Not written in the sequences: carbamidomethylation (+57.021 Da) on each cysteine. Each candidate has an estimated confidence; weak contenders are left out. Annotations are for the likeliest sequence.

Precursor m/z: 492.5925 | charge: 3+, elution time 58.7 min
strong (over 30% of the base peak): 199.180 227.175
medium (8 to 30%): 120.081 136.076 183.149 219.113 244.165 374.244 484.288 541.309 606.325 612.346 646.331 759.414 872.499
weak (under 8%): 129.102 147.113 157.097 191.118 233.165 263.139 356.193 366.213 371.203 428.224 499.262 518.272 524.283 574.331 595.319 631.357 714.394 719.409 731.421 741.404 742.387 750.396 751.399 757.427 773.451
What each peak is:
y1 147.11
y2 244.17
y5 606.33
y6 719.41
y1-H2O 129.10
imm. F 120.08
imm. Y 136.08
Best candidate: LGHAQYSLSQFPK 90%
Elemental formula: C68H102N18O19
Calculated mass: 1474.7569 Da
Mass error: -0.8 ppm
Bond coverage: 4 of 12
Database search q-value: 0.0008
Source protein: TPR repeat-containing protein (A0A0F7SEX5)
Protein's organism: Phaffia rhodozyma
Observed mass: 1474.756 Da

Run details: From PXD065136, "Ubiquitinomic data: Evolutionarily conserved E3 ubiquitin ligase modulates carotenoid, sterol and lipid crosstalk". Taxonomy: Phaffia rhodozyma. Recorded for this sample: strain: CBS 6938; genotype: wild type; material: cells; time: 12 h culture; extract: K-ε-GG ubiquitin remnant peptide enrichment. The protease here was trypsin. Fragmentation was carried out by HCD, with Q Exactive HF-X as the instrument.